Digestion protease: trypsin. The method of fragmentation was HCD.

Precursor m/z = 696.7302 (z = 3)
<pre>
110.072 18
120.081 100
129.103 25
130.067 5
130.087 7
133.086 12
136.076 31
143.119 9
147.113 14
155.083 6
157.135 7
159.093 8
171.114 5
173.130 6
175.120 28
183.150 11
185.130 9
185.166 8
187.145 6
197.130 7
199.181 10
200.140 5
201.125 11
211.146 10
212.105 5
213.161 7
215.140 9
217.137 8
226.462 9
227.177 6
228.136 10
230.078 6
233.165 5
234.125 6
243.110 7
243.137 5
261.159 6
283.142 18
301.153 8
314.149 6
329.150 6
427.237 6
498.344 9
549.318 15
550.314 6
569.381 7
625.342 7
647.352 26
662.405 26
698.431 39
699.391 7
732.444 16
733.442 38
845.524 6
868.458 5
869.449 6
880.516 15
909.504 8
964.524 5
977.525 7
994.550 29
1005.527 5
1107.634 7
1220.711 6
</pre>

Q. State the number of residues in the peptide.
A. 19 residues.

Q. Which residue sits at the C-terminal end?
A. Arginine, symbol R.

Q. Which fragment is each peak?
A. 120.081 = imm(F), 175.120 = y(1), 230.078 = b(3), 301.153 = a(4), 314.149 = NQA internal, 329.150 = b(4), 549.318 = y(4), 662.405 = y(5), 733.442 = y(6), 868.458 = b(9), 880.516 = y(7), 964.524 = b(10)-NH3, 977.525 = y(8)-NH3, 994.550 = y(8), 1107.634 = y(9), 1220.711 = y(10)

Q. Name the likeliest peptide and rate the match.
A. GDGVLLNQALINFALNFLR
Estimated probability: 90%

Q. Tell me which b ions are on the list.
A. b3, b4 and b9.

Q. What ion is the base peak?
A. m/z 120.081 = imm(F); the immonium ion of phenylalanine.

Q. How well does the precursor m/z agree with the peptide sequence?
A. Calculated m/z 696.7249 implies an error of +7.7 ppm.

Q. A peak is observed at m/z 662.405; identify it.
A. The signal at m/z 662.405 is annotated y(5): the last 5 residues (LNFLR), charge 1+.